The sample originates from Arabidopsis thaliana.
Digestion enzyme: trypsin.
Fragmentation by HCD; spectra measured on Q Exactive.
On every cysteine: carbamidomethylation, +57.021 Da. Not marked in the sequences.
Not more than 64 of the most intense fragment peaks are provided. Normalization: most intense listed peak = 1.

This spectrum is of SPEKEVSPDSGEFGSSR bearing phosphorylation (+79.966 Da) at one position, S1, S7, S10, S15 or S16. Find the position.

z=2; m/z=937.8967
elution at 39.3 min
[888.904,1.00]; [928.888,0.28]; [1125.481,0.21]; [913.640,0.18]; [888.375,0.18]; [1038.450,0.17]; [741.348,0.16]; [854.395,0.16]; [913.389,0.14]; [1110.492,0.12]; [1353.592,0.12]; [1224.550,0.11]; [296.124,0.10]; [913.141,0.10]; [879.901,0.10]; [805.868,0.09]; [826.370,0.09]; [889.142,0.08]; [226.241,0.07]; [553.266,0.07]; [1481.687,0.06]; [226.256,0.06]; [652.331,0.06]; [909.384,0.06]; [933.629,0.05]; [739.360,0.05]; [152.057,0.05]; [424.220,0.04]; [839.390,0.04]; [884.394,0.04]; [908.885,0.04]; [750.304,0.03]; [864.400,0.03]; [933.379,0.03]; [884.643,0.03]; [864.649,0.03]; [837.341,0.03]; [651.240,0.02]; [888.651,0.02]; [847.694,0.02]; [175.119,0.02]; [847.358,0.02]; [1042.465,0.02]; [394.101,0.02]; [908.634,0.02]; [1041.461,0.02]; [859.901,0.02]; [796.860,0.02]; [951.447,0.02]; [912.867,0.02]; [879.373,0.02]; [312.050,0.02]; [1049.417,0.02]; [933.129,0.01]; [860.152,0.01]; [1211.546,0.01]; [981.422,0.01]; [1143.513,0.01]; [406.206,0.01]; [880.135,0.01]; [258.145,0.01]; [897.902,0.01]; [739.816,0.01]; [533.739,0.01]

S(+79.97)PEKEVSPDSGEFGSSR, modified at S1. There is a fit between y14²⁺ at 741.348, y16²⁺ at 854.395 and y11 at 1125.481 and S1, and none between y14²⁺ at 741.348, y16²⁺ at 854.395 and y11 at 1125.481 and S7. The fragment evidence, y14²⁺ at 741.348, y10 at 1038.450 and y11 at 1125.481, agrees with S1 but not with S10. Agreement with y14²⁺ at 741.348, y10 at 1038.450 and y11 at 1125.481 is found for S1 but not for S15.

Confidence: very high, 99%
Fragment assignments:
y1: 175.119
int EK: 258.145
b3-H3PO4: 296.124
b3: 394.101
y4: 406.206
b4-H3PO4: 424.220
b5: 651.240
b6-H3PO4: 652.331
b7-H3PO4: 739.360
y14²⁺: 741.348
b6: 750.304
y15-H2O²⁺: 796.860
y15²⁺: 805.868
y8: 826.370
b7: 837.341
y16²⁺: 854.395
prec-H3PO4²⁺: 888.904
prec-H2O²⁺: 928.888
b9-H3PO4: 951.447
y10: 1038.450
b9: 1049.417
y11: 1125.481
y12: 1224.550
y13: 1353.592
y14: 1481.687